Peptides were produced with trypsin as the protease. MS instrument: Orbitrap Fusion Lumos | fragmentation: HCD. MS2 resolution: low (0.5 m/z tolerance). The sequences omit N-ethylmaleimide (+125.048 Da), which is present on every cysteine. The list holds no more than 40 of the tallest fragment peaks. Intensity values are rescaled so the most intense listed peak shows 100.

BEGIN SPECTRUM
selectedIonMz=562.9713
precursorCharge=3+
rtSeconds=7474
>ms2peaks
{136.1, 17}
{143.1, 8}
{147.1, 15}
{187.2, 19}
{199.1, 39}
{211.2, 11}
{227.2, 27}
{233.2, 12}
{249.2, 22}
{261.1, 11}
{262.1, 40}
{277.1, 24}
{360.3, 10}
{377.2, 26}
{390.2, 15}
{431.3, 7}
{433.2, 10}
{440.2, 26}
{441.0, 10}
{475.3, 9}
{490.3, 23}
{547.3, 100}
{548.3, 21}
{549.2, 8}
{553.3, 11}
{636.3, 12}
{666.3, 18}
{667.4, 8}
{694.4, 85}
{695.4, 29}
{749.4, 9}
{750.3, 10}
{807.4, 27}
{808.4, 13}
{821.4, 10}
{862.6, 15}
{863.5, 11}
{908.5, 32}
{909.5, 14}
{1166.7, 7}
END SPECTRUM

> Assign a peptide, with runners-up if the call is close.
1. LLFEYLTLFGIDDK, 99%

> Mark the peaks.
136.1  imm Y
147.1  y1
199.1  a2
227.2  b2
262.1  y2
377.2  y3
390.2  b6++
475.3  a4
490.3  y4
547.3  y5
548.3  y5 M+1
666.3  b5
667.4  b5 M+1
694.4  y6
695.4  y6 M+1
807.4  y7
808.4  y7 M+1
908.5  y8
909.5  y8 M+1
1166.7  y10-H2O

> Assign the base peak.
At m/z 547.3: y5, corresponding to the last 5 residues (GIDDK), charge 1+.

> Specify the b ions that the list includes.
b2, b5 and b6.